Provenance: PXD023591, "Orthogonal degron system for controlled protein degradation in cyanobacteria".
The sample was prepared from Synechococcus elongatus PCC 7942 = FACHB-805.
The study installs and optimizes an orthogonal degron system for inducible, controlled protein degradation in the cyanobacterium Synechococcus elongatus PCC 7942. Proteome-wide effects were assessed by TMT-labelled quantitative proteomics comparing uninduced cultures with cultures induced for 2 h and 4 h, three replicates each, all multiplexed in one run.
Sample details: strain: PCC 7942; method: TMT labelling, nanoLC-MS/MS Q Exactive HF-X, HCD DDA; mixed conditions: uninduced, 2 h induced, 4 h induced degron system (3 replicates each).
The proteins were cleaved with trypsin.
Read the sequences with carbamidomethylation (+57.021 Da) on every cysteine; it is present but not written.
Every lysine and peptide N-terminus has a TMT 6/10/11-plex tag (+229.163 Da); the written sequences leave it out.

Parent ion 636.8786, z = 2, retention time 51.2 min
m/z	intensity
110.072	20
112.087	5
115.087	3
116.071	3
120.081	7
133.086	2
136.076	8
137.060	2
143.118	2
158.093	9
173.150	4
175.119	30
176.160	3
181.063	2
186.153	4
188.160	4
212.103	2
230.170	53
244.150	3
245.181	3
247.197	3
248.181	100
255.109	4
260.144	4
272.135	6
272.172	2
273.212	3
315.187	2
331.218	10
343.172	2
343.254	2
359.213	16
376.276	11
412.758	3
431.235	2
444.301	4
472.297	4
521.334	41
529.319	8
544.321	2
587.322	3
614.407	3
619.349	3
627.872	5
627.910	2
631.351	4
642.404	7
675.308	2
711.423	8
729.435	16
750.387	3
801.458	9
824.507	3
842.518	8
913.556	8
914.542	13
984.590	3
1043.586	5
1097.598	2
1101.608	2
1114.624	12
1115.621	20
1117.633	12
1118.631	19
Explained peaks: {"imm R-17": 112.087, "y1-17": 158.093, "y1": 175.119, "cleaved tag": 230.170, "y2-17": 272.135, "a1": 331.218, "y3-17": 343.172, "b1": 359.213, "y4": 431.235, "a2": 444.301, "b2": 472.297, "b3": 529.319, "y5": 544.321, "a4": 614.407, "p-18(2+)": 627.872, "y6": 631.351, "b4": 642.404, "b5-18": 711.423, "b5": 729.435, "y8": 801.458, "b6-18": 824.507, "b6": 842.518, "b7": 913.556, "y9": 914.542, "b8": 984.590}
Ranking:
1) ELGLSLAANR | very high
PTMs: only the fixed ones; Calculated mass: 1271.7400 Da; Share of listed intensity explained: 41%; Cleavages seen: 9 of 9; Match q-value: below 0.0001; Precursor neutral mass: 1271.743 Da; Order not fixed by the main ion series: none